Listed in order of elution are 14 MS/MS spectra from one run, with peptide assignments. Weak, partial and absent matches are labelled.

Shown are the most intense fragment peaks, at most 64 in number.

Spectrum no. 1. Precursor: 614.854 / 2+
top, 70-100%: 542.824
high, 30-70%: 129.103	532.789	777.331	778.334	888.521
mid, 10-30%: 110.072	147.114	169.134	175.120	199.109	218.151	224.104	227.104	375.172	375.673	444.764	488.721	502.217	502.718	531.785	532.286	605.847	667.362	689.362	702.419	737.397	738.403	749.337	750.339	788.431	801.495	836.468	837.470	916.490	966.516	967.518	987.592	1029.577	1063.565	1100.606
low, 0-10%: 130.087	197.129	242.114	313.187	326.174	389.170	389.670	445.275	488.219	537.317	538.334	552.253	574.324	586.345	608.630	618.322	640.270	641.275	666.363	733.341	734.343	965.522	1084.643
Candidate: GSPVSVKENIAK [very strong]
Modifications: none; Calculated mass: 1227.6823 Da; Share of listed intensity explained: 36%; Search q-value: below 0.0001; Protein: Dinitrogenase iron-molybdenum cofactor (DEACI_4120, A0A8S0Y0M5)
Peak annotations: 542.82 = y10 2+, 888.52 = y8, 532.79 = b11-H2O 2+, 129.10 = y1-H2O, 147.11 = y1, 605.85 = precursor-H2O 2+, 702.42 = y6, 987.59 = y9, 224.10 = b3-H2O, 801.50 = y7, 218.15 = y2, 444.76 = y8 2+, 1084.64 = y10, 242.11 = b3, 574.32 = y5, 586.35 = y11 2+, 130.09 = y1-NH3, 445.28 = y4

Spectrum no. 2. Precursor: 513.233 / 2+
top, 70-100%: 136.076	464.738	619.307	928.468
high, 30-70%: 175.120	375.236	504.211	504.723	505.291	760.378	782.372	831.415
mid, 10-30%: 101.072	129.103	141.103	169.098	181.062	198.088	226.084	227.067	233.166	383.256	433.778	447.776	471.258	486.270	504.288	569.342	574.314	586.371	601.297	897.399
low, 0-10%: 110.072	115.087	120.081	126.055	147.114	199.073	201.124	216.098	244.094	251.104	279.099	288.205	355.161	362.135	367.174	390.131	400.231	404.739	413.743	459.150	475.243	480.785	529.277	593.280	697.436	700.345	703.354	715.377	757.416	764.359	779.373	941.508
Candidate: QDYDESIR [very strong]
Modifications: none; Calculated mass: 1024.4462 Da; Share of listed intensity explained: 36%; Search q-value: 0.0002; Protein: Selenate reductase, YgfK subunit (DEACI_0297, A0A8S0Y4I8)
Peak annotations: 136.08 = imm Y, 619.31 = y5, 782.37 = y6, 175.12 = y1, 504.72 = precursor-NH3 2+, 375.24 = y3, 897.40 = y7, 486.27 = y4-H2O, 226.08 = b2-H2O, 101.07 = a1, 227.07 = b2-NH3, 601.30 = y5-H2O, 244.09 = b2, 764.36 = y6-H2O, 288.21 = y2, 390.13 = b3-NH3, 216.10 = a2

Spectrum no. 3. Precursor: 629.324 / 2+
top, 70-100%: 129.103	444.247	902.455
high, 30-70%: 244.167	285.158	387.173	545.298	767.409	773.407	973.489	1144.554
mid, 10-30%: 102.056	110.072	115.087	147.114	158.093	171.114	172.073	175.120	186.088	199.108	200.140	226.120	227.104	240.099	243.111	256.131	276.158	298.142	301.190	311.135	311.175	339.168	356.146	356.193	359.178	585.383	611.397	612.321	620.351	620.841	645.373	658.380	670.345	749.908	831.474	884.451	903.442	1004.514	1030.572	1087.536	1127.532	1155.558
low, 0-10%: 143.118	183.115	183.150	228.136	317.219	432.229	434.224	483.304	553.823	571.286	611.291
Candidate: IGNAEDLTPAEK [very strong]
Modifications: none; Calculated mass: 1256.6248 Da; Share of listed intensity explained: 47%; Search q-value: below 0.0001; Protein: 2Fe-2S ferredoxin-type iron-sulfur binding domain protein (DEACI_1433, A0A8S0X4H8)
Peak annotations: 444.25 = y4, 129.10 = y1-H2O, 902.46 = y8, 773.41 = y7, 1144.55 = y11, 973.49 = y9, 545.30 = y5, 285.16 = b3, 102.06 = imm E, 147.11 = y1, 171.11 = b2, 658.38 = y6, 1127.53 = y11-NH3, 243.11 = internal GNA, 1087.54 = y10, 356.19 = b4, 276.16 = y2, 298.14 = internal PAE, 339.17 = b4-NH3, 143.12 = a2

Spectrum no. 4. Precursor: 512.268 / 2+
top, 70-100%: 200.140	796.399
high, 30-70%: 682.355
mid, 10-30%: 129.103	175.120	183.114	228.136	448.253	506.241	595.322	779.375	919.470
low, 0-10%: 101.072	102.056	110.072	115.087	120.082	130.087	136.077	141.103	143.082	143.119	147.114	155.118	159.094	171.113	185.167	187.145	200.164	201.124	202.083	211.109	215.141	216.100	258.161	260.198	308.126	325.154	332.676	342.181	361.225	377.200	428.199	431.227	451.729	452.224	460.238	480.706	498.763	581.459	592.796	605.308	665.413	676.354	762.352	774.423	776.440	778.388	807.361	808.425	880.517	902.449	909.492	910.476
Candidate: NLNSFSSVR [very strong]
Modifications: none; Calculated mass: 1022.5145 Da; Share of listed intensity explained: 63%; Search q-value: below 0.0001; Protein: Aspartyl/glutamyl-tRNA(Asn/Gln) amidotransferase subunit B (gatB, A0A8S0WQ50)
Peak annotations: 796.40 = y7, 200.14 = a2, 682.36 = y6, 448.25 = y4, 595.32 = y5, 228.14 = b2, 779.38 = y7-NH3, 175.12 = y1, 778.39 = y7-H2O, 120.08 = imm F, 325.15 = b3-NH3, 211.11 = b2-NH3, 361.23 = y3, 342.18 = b3, 909.49 = y8, 202.08 = internal NS, 332.68 = y6-H2O 2+, 431.23 = y4-NH3

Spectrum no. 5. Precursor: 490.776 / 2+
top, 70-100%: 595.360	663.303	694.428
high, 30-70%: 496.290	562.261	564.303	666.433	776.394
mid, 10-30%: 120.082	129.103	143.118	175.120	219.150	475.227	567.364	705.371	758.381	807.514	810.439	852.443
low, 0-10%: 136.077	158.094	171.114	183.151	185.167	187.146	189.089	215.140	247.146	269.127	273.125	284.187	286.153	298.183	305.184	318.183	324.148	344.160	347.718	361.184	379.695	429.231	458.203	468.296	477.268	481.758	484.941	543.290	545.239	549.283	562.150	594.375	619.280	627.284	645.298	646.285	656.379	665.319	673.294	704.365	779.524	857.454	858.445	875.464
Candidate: GLFVSTAGTK [strong]
Modifications: none; Calculated mass: 979.5338 Da; Share of listed intensity explained: 15%; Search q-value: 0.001; Protein: Multimeric flavodoxin WrbA (DEACI_2488, A0A8S0W8F9)
Peak annotations: 564.30 = y6, 120.08 = imm F, 810.44 = y8, 129.10 = y1-H2O, 143.12 = a2, 318.18 = b3, 171.11 = b2, 477.27 = y5, 305.18 = y3
Likely interfering peptide: ERPLVVLTSNGER [z=3] - 175.12 = y1, 286.15 = b2, 361.18 = y3, 475.23 = y4, 496.29 = b4, 562.26 = y5, 595.36 = b5, 694.43 = b6, 776.39 = y7, 807.51 = b7, 875.46 = y8

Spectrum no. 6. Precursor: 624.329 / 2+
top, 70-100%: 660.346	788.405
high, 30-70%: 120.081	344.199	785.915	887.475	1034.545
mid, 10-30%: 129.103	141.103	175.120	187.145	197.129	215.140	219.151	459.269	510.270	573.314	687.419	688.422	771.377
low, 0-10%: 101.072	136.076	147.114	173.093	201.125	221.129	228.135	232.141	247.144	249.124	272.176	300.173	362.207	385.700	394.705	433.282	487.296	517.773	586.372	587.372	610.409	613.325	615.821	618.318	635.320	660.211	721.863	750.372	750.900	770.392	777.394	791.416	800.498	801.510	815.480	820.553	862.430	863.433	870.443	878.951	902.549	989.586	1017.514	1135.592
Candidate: LDRLDMESLR [strong]
Modifications: none; Calculated mass: 1246.6340 Da; Share of listed intensity explained: 5%; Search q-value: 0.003
Peak annotations: 175.12 = y1, 510.27 = y8 2+, 201.13 = a2, 863.43 = y7, 635.32 = y5
Likely interfering peptide: LTFVQSNGGIGR [z=2] - 215.14 = b2, 232.14 = y2, 362.21 = b3, 459.27 = y5, 573.31 = y6, 660.35 = y7, 788.41 = y8, 887.48 = y9, 1034.55 = y10, 1135.59 = y11

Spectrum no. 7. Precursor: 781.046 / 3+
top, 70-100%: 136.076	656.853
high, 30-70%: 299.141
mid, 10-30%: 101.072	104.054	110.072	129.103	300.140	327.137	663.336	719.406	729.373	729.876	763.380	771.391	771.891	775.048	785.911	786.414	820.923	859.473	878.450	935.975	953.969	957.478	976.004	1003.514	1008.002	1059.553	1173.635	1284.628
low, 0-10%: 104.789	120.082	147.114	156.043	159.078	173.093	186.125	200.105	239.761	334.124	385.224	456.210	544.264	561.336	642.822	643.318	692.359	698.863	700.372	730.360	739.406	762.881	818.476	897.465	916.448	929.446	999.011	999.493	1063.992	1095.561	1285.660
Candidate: YYTGTDVGTVGM[Oxidation]DFVSAGKQTK [strong]
Modifications: oxidation on M12; Calculated mass: 2340.0944 Da; Share of listed intensity explained: 53%; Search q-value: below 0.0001; Protein: Glutamate/leucine/phenylalanine/valine dehydrogenase signature (DEACI_0616, A0A8S0X3C6)
Peak annotations: 136.08 = imm Y, 299.14 = a2, 129.10 = y1-H2O, 719.41 = y7, 878.45 = y17 2+, 1008.00 = y20 2+, 327.14 = b2, 1284.63 = y12, 771.89 = y15 2+ isotope, 104.05 = imm M, 771.39 = y15 2+, 101.07 = imm Q, 763.38 = y15-NH3 2+ isotope, 957.48 = y19 2+, 976.00 = y20-CH4SO 2+, 775.05 = precursor-H2O 3+, 820.92 = y16 2+, 147.11 = y1, 999.01 = y20-H2O 2+, 999.49 = y20-NH3 2+, 692.36 = y13 2+, 818.48 = y8, 762.88 = y15-NH3 2+, 120.08 = imm F, 643.32 = y12 2+ isotope, 385.22 = internal AGKQ, 642.82 = y12 2+, 561.34 = y5

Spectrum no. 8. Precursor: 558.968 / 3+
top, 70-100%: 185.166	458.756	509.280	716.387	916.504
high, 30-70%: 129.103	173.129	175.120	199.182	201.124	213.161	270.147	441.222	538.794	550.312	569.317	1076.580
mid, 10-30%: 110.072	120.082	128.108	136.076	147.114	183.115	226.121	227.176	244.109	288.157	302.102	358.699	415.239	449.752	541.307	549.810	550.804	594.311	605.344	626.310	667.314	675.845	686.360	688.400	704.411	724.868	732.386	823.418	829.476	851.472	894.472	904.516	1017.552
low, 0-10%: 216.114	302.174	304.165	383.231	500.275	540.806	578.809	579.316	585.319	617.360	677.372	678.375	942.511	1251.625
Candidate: LLGWEPQYAGKDGLK [strong]
Modifications: none; Calculated mass: 1673.8777 Da; Share of listed intensity explained: 18%; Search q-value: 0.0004; Protein: NAD dependent epimerase/dehydratase, LLPSF_EDH_00030 family (DEACI_2051, A0A8S0Y0I8)
Peak annotations: 538.79 = y10 2+, 199.18 = a2, 1076.58 = y10, 129.10 = y1-H2O, 136.08 = imm Y, 227.18 = b2, 724.87 = y13 2+, 147.11 = y1, 851.47 = y8, 594.31 = y11-H2O 2+, 688.40 = y7, 617.36 = y6, 678.38 = b6-H2O

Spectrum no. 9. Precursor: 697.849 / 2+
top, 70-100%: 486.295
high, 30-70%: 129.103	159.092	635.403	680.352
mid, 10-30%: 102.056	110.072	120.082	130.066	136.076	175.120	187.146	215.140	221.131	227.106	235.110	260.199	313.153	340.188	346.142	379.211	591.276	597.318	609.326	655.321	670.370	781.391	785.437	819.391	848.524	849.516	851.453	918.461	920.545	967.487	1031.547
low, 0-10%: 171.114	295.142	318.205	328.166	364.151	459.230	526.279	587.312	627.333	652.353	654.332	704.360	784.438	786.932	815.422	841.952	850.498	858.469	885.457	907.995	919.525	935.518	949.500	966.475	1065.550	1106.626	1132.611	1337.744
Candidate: DFTLVDLGGQDSK [strong]
Modifications: none; Calculated mass: 1393.6725 Da; Share of listed intensity explained: 20%; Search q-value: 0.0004; Protein: Activator of (R)-2-hydroxyglutaryl-CoA dehydratase (DEACI_0126, A0A8S0X2U2)
Peak annotations: 129.10 = y1-H2O, 918.46 = b9, 819.39 = y8, 346.14 = b3-H2O, 235.11 = a2, 591.28 = y6, 120.08 = imm F, 1031.55 = y10, 364.15 = b3, 704.36 = y7, 459.23 = b4-H2O

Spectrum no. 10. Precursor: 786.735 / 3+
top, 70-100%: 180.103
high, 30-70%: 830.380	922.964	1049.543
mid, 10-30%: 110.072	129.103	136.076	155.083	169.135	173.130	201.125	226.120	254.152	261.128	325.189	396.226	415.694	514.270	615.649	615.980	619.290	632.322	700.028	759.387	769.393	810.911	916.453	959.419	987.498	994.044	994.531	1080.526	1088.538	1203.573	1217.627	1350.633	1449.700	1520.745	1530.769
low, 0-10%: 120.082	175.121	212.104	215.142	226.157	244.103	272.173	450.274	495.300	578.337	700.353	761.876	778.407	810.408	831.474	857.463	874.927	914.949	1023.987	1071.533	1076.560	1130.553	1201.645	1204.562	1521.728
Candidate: LM[Oxidation]PGVPQVAVFDTAFHQTMPR [very strong]
Modifications: oxidation on M2; Calculated mass: 2357.1660 Da; Share of listed intensity explained: 41%; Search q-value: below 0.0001; Protein: Acetate kinase (ackA, A0A8S0Y446)
Peak annotations: 922.96 = y16 2+, 1049.54 = y19 2+, 1350.63 = y11, 261.13 = b2, 325.19 = internal VPQ, 396.23 = internal PQVA, 1449.70 = y12, 254.15 = internal PGV, 1520.75 = y13, 700.03 = y19 3+, 916.45 = y7, 1088.54 = y9, 810.91 = y14 2+ isotope, 514.27 = b5, 1203.57 = y10, 632.32 = y5, 110.07 = imm H, 987.50 = y8, 272.17 = y2, 175.12 = y1, 120.08 = imm F, 810.41 = y14 2+, 578.34 = internal PGVPQV, 450.27 = b5-CH4SO

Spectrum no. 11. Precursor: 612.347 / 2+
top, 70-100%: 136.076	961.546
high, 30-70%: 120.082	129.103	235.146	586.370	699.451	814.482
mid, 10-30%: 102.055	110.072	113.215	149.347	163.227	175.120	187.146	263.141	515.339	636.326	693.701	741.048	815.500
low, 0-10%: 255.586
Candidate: VYFDIALLNR [very strong]
Modifications: none; Calculated mass: 1222.6710 Da; Share of listed intensity explained: 72%; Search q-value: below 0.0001; Protein: Bacterial extracellular solute-binding protein, family 5, conserved site (DEACI_0594, A0A8S0W1U8)
Peak annotations: 961.55 = y8, 136.08 = imm Y, 235.15 = a2, 120.08 = imm F, 814.48 = y7, 699.45 = y6, 586.37 = y5, 263.14 = b2, 175.12 = y1, 515.34 = y4

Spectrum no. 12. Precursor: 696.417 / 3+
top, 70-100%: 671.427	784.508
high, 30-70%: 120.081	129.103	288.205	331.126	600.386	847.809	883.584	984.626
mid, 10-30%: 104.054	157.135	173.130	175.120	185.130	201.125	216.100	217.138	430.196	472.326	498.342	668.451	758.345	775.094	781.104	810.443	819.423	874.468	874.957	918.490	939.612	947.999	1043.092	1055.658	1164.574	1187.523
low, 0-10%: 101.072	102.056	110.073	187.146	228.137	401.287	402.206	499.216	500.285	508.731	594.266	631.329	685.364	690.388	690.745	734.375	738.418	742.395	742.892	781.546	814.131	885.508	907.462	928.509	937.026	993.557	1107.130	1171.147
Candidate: AIVDHLEEKLGTIGIPILR [strong]
Modifications: none; Calculated mass: 2086.2150 Da; Share of listed intensity explained: 19%; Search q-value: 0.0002; Protein: Ribosomal silencing factor RsfS (rsfS, A0A8S0WKI3)
Peak annotations: 288.21 = y2, 668.45 = y6, 498.34 = y4, 175.12 = y1, 939.61 = y9, 157.14 = a2, 185.13 = b2, 690.75 = precursor-NH3 3+, 907.46 = b8, 110.07 = imm H, 781.55 = y7, 401.29 = y3, 102.06 = imm E
Likely interfering peptide: TNDVAGDGTTTATVLAQAIIR [z=3] - 216.10 = b2, 331.13 = b3, 430.20 = b4, 472.33 = y4, 600.39 = y5, 671.43 = y6, 784.51 = y7, 883.58 = y8, 984.63 = y9, 1055.66 = y10

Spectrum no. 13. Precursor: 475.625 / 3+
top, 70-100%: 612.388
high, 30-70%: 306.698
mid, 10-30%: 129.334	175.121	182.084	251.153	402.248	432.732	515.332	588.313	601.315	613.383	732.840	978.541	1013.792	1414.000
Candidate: VTTLGELVPILNR [strong]
Modifications: none; Calculated mass: 1423.8399 Da; Share of listed intensity explained: 57%; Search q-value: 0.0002; Protein: CO-methylating acetyl-CoA synthase (DEACI_1304, A0A8S0WGF2)
Peak annotations: 612.39 = y5, 306.70 = y5 2+, 402.25 = y3, 175.12 = y1, 515.33 = y4, 601.32 = b6

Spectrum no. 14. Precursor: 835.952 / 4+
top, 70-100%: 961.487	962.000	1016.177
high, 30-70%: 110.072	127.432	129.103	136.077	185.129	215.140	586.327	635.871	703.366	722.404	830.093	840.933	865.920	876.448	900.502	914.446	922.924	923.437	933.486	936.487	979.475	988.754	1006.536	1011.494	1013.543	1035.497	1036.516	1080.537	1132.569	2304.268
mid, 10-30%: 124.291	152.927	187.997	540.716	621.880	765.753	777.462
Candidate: RLIVKDFPAMVIIDSEGNNLYETGKAQYR [weak]
Peak annotations: 979.48 = y17 2+, 922.92 = y16 2+, 635.87 = b11 2+, 722.40 = y6, 586.33 = b10 2+, 136.08 = imm Y

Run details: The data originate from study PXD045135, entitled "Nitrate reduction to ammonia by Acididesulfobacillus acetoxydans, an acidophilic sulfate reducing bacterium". This sample is of Acididesulfobacillus acetoxydans origin. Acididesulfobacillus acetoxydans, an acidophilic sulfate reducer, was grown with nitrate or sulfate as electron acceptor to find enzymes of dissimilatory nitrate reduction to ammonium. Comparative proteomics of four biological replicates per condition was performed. Recorded for this sample: strain: DSM 29876; material: cells; medium: anoxic basal medium with glycerol and yeast extract; time: mid-exponential phase; treatment: nitrate as electron acceptor (20 mM nitrate). Peptides were produced with trypsin as the protease. Mass spectrometer: Orbitrap Exploris 480. Fragmentation method: HCD.